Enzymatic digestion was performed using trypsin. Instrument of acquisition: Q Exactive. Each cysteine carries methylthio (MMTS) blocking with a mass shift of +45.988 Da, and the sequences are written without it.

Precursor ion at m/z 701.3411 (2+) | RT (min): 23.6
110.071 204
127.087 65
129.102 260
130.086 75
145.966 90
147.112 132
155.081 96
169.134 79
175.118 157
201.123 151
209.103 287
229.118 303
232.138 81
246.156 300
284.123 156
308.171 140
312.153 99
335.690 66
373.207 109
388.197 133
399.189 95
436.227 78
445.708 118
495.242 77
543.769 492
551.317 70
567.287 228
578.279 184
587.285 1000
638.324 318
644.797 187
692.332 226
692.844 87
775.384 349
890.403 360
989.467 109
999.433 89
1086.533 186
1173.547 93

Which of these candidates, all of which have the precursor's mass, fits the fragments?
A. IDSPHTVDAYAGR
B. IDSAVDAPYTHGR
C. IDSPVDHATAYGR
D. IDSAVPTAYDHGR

Chosen: C (IDSPVDHATAYGR). Ion types: b and y; matched: 10 for A, 8 for B, 16 for C and 8 for D.

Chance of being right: 99%
Interpreted peaks: y11++ at 587.285; y10++ at 543.769; y8+ at 890.403; y7+ at 775.384; y6+ at 638.324; b2+ at 229.118; int(HA) at 209.103; y5+ at 567.287; parent-H2O++ at 692.332; H immonium at 110.071; y12++ at 644.797; y10+ at 1086.533; y11-H2O++ at 578.279; y1+ at 175.118; a2+ at 201.123; y7++ at 388.197; y8++ at 445.708; y9+ at 989.467; int(PVD) at 312.153; int(DSPV) at 399.189; y11+ at 1173.547; y2+ at 232.138; y9++ at 495.242